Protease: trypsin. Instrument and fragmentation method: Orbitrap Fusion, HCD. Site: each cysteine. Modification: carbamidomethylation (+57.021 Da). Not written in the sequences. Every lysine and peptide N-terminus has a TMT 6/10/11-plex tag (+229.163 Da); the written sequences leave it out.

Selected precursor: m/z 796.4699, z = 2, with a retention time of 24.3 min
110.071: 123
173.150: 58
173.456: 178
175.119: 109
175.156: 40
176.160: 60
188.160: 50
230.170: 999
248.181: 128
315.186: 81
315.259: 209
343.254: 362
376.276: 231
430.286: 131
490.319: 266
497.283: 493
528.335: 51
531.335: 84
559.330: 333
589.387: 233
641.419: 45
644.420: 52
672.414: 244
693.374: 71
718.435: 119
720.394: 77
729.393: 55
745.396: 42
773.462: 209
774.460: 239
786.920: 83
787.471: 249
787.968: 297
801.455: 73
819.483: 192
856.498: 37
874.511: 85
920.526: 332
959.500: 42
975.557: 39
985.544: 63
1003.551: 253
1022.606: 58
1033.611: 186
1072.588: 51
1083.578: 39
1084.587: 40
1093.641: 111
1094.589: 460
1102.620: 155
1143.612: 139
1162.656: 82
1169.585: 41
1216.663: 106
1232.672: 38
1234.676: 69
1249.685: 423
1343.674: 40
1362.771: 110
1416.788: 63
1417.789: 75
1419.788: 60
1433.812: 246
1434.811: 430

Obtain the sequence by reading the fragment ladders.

Neutral precursor mass: 1590.925 Da, from m/z 796.4699 at charge 2+.

y ladder as read from the C-terminus, with water plus a proton (19.018) as the base:
y1 376.276: +357.258 = K(+229.16)
y2 490.319: +114.043 = N
y3 589.387: +99.068 = V
y4 718.435: +129.048 = E
y5 819.483: +101.048 = T
y6 920.526: +101.043 = T
y7 1033.611: +113.085 = L/I
y8 1162.656: +129.045 = E
y9 1249.685: +87.029 = S
Interval from the last y ion to the full peptide (MH+): 342.25 = L/I with the terminal +229.16

The b series is read from the N-terminus and starts from a proton (1.007):
b1 343.254: +342.247 = L/I with the terminal +229.16
b2 430.286: +87.032 = S
b3 559.330: +129.044 = E
b4 672.414: +113.084 = L/I
b5 773.462: +101.048 = T
b6 874.511: +101.049 = T
b7 1003.551: +129.040 = E
b8 1102.620: +99.069 = V
b9 1216.663: +114.043 = N
From the last b ion up to MH+ less water: 357.26 = K(+229.16)

Match = ISELTTEVNK, mass (calc.) = 1590.923 Da. The steps do not tell L from I, so the letters chosen there are not shown by the ladders.

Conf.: high
Matched peaks: 230.170 [cleaved tag] | 1249.685 [y9] | 343.254 [b1] | 559.330 [b3] | 920.526 [y6] | 787.968 [precursor-H2O^2+i] | 490.319 [y2] | 1003.551 [b7] | 787.471 [precursor-H2O^2] | 672.414 [b4] | 589.387 [y3] | 376.276 [y1] | 773.462 [b5] | 315.259 [a1] | 819.483 [y5] | 1033.611 [y7] | 1102.620 [b8] | 430.286 [b2] | 718.435 [y4] | 1216.663 [b9] | 874.511 [b6] | 531.335 [a3] | 1162.656 [y8] | 985.544 [b7-H2O] | 644.420 [a4] | 975.557 [a7] | 856.498 [b6-H2O]
Probable co-eluting peptide: NLALCPANHAPLQEAAVIPR (3+, m/z 795.45): 175.119 [y1] | 528.335 [b3] | 641.419 [b4] | 801.455 [b5] | 1083.578 [b8] | 1093.641 [y10]